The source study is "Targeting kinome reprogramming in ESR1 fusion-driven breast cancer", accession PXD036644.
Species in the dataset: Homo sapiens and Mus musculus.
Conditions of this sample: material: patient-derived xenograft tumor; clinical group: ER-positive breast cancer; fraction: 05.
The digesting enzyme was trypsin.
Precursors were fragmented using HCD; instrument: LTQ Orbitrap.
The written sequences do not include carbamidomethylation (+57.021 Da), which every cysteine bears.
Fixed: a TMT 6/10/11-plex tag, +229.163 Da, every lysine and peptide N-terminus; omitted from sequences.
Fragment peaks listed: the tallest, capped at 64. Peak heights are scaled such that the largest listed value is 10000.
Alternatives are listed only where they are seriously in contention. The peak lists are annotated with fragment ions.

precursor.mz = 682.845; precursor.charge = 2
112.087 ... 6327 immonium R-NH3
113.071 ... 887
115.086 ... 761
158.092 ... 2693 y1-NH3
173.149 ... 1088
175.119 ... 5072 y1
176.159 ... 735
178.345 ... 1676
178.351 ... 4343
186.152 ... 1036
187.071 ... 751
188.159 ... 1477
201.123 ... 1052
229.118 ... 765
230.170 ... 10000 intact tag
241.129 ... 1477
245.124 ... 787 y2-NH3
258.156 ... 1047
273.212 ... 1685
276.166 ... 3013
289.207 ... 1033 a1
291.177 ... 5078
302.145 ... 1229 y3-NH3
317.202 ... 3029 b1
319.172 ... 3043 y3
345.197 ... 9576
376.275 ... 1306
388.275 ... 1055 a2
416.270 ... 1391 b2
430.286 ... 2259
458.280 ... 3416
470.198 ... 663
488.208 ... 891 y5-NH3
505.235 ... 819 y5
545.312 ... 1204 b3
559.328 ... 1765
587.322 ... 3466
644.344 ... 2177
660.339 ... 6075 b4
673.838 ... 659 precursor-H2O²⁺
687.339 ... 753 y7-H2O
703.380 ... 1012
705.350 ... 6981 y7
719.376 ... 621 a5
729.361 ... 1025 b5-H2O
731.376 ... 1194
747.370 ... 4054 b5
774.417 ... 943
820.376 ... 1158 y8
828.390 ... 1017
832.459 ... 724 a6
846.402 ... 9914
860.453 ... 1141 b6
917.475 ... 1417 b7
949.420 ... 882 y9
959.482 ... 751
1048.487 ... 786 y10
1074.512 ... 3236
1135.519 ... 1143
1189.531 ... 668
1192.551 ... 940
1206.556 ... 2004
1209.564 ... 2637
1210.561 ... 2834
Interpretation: SVEDSLGEGSR, almost certain
Modified residues: only the fixed ones; Intensity explained: 45%; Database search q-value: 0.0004; Residues whose order the peaks leave open: G9-S10